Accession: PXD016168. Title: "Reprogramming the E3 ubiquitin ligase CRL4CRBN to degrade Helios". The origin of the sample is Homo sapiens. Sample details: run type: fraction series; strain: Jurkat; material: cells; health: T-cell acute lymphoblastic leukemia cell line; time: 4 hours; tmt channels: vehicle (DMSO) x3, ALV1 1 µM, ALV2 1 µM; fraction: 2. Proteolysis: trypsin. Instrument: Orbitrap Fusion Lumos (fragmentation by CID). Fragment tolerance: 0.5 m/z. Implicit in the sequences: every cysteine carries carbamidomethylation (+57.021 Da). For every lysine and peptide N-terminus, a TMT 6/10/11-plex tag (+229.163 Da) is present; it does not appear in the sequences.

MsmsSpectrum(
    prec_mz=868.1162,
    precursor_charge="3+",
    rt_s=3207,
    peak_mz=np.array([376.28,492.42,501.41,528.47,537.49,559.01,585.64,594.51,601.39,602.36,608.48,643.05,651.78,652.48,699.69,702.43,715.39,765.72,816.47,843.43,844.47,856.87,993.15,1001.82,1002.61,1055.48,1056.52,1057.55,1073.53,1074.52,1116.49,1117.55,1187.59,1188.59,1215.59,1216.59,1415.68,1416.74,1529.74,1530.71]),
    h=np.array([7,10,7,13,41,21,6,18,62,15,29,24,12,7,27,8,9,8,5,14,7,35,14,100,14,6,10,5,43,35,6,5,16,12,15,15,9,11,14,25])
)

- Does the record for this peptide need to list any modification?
  Modifications to report: none.

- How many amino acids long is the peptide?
  Length: 20 residues.

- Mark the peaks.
  b17++ at 1001.82, y3 at 601.39, y7 at 1073.53, y7++ at 537.49, y7 isotope at 1074.52, b10++ at 608.48, b11-H2O++ at 643.05, b9++ at 559.01, y8++ at 594.51, y8 at 1187.59, b10 at 1215.59, y3 isotope at 602.36, b10 isotope at 1216.59, b13 at 1529.74, b6 at 843.43, y8 isotope at 1188.59, b11++ at 651.78, y7-NH3 at 1056.52, b12 at 1415.68, b5 at 715.39, y4 at 702.43, b13++ at 765.72, b6 isotope at 844.47, y1 at 376.28, b8++ at 501.41, y7-H2O at 1055.48, b9 at 1116.49, y5 at 816.47, y7-NH3 isotope at 1057.55

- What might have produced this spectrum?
  SQQAAQSADVSLNPCNTPQK (very strong, 99%)

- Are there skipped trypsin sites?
  None were missed.

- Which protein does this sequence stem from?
  Centromere protein F (CENPF, P49454), residues 128 to 147.

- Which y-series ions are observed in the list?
  y1, y3, y4, y5, y7 and y8.

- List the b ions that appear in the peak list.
  b5, b6, b8, b9, b10, b11, b12, b13 and b17.